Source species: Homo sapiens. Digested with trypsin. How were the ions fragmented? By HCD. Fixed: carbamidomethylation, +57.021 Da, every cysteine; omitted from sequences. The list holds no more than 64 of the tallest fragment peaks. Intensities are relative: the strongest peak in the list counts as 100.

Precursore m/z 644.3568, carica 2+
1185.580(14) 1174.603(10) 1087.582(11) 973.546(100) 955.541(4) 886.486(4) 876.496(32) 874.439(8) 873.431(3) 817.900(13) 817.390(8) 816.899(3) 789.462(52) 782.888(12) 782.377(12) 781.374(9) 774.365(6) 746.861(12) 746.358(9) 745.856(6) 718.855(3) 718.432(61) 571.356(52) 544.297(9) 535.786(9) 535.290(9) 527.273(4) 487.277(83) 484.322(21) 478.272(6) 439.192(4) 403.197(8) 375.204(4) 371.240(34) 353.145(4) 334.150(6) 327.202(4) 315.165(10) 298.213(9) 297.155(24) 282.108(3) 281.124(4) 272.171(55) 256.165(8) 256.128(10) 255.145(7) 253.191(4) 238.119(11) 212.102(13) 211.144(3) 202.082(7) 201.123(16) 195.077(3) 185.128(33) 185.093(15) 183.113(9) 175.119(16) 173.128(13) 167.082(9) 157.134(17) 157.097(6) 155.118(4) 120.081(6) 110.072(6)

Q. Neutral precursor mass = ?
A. Subtract 1.00728 from the m/z and multiply the result by 2: 1286.699 Da.

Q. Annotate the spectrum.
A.
y1 +R: 175.119
y2 +P: 272.171
y3 +V: 371.240
y4 +I: 484.322
y5 +S: 571.356
y7 +AF: 789.462
y8 +S: 876.496
y9 +P: 973.546
y9++: 487.277
y10 +N: 1087.582
y10++: 544.297
b2 +IS: 201.123
b3 +N: 315.165
y2-NH3: 255.145
y9-H2O: 955.541
y9-H2O++: 478.272
y10-H2O++: 535.290
y10-NH3++: 535.786
b2-H2O: 183.113
b3-H2O: 297.155
a2: 173.128
internal PS-CO: 157.097
internal PS-H2O: 167.082
internal PS: 185.093
internal SN: 202.082
internal NP: 212.102
internal PSA-H2O: 238.119
internal PSA: 256.128
internal PSAF: 403.197
imm. F: 120.081

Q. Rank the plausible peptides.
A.
* ISNPSAFSIVPR (99%)